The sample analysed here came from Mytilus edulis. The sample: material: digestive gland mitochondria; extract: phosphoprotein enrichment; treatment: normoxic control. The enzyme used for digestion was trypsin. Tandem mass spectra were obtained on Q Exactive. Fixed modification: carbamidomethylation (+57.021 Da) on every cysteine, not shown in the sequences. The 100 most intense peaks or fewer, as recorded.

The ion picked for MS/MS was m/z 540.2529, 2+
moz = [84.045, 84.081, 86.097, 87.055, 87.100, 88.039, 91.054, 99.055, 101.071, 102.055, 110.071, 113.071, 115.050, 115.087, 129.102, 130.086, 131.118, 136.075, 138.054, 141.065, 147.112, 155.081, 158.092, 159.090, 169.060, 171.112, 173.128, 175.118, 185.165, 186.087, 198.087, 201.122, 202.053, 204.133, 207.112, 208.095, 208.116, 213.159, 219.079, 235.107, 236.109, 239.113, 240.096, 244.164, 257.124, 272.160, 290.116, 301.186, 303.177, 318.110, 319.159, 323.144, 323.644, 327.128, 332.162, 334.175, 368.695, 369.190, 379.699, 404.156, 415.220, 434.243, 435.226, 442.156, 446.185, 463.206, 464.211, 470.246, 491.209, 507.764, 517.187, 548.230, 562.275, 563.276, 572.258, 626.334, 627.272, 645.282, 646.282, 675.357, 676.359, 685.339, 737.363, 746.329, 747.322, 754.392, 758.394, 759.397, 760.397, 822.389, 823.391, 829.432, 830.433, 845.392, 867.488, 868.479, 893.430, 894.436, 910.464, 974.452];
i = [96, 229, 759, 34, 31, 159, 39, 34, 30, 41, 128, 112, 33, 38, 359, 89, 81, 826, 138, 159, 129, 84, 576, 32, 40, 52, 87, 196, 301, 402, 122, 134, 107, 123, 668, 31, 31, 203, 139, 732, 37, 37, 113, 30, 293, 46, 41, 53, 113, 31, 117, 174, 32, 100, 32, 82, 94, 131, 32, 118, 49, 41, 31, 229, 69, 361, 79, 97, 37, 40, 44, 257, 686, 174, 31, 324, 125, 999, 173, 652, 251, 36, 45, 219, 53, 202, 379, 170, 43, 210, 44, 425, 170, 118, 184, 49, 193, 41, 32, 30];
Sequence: YAVTPGGDDGK
Reliability: 0.99
Theoretical neutral mass: 1078.4931 Da
Explained intensity: 37%
Annotation:
84.081 immonium K-NH3
88.039 immonium D
129.102 y1-H2O
130.086 y1-NH3
136.075 immonium Y
147.112 y1
204.133 y2
207.112 a2
208.116 a2 isotope
235.107 b2
236.109 b2 isotope
272.160 internal-AVT
319.159 y3
323.144 y7++
323.644 y7++ isotope
327.128 internal-PGGD
334.175 b3
435.226 b4
442.156 internal-PGGDD
491.209 y5
548.230 y6
627.272 y7-H2O
645.282 y7
646.282 y7 isotope
746.329 y8
845.392 y9